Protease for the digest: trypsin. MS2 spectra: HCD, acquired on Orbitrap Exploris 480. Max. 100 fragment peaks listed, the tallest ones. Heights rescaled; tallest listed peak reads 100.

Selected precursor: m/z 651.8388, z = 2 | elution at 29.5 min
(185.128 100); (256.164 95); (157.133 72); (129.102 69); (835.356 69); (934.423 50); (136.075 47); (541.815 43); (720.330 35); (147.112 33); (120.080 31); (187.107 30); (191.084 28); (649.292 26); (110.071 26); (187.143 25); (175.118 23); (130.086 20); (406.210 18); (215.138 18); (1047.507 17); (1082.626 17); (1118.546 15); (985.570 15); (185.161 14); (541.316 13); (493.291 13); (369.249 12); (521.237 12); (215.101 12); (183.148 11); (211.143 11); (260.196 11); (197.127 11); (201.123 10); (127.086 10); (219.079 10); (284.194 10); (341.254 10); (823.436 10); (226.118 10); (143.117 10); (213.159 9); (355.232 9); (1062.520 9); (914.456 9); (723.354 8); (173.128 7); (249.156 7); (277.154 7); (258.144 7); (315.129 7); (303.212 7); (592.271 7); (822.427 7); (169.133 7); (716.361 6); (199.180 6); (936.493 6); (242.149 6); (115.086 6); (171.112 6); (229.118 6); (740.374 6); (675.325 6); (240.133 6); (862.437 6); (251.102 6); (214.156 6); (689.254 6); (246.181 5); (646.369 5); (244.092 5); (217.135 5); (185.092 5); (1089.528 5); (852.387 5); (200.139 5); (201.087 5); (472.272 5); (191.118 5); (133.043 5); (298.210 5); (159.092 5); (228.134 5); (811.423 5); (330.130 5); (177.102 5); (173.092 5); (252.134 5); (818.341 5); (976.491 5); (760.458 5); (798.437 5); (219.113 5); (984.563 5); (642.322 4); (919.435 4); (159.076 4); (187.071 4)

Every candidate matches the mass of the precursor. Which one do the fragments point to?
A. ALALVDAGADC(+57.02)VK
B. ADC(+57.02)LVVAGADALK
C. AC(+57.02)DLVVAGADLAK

A = ALALVDAGADC(+57.02)VK. Matching b and y ions: 14 for A, 3 for B and 1 for C.

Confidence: 99%
Peak identities: y1-H2O (129.102), y1-NH3 (130.086), imm(C(cam)) (133.043), y1 (147.112), a2 (157.133), internal DA-CO (159.076), b2 (185.128), internal DA (187.071), internal VD-CO (187.107), internal LV (213.159), internal VD (215.101), internal DAG (244.092), y2 (246.181), b3 (256.164), internal ALV (284.194), internal LAL (298.210), internal DAGA (315.129), a4 (341.254), b4 (369.249), y3 (406.210), y4 (521.237), y5 (592.271), y6 (649.292), y7 (720.330), y8 (835.356), y9 (934.423), y10 (1047.507), y11 (1118.546)